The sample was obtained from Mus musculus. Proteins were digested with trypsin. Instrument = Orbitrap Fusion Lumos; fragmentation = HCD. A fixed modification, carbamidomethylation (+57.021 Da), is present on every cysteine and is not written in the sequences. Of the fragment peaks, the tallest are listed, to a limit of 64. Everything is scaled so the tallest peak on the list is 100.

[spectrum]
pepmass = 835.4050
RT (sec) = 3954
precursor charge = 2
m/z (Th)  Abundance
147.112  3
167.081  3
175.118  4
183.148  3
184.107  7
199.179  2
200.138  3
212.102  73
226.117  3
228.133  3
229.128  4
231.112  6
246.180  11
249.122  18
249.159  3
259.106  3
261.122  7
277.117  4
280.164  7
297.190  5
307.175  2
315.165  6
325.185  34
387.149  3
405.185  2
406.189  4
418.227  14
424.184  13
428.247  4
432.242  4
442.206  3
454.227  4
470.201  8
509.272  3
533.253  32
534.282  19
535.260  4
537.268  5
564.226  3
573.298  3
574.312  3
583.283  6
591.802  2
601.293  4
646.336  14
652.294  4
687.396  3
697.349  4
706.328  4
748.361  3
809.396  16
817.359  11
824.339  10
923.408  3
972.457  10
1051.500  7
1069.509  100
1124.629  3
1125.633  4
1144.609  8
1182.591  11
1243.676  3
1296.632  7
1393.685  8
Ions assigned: 147.11 y1, 184.11 PN-CO internal, 200.14 NL-CO internal, 212.10 PN internal, 228.13 NL internal, 246.18 y2, 249.12 a2, 259.11 b2-H2O, 261.12 PY internal, 277.12 b2, 325.19 PNL internal, 387.15 DGDV internal, 418.23 y4, 424.18 PYY internal, 470.20 b4-H2O, 533.25 y5, 535.26 y9 2+, 537.27 LPYY internal, 573.30 a5, 583.28 b5-H2O, 591.80 y10 2+, 601.29 b5, 646.34 y6, 652.29 PYYID internal, 697.35 y12 2+, 748.36 PNLPYY internal, 809.40 y7, 972.46 y8, 1051.50 y9-H2O, 1069.51 y9, 1182.59 y10, 1296.63 y11, 1393.69 y12
Top candidate: EFPNLPYYIDGDVK - high, 99%
Mods: none
Calculated monoisotopic mass: 1668.8035 Da
Mass error: -4.8 ppm
Explained intensity: 75%
Protein: Glutathione S-transferase class-mu 26 kDa isozyme (P08515)
Location: 51-64
Taxon: Schistosoma japonicum
Order taken from the database: E1-F2, G11-D12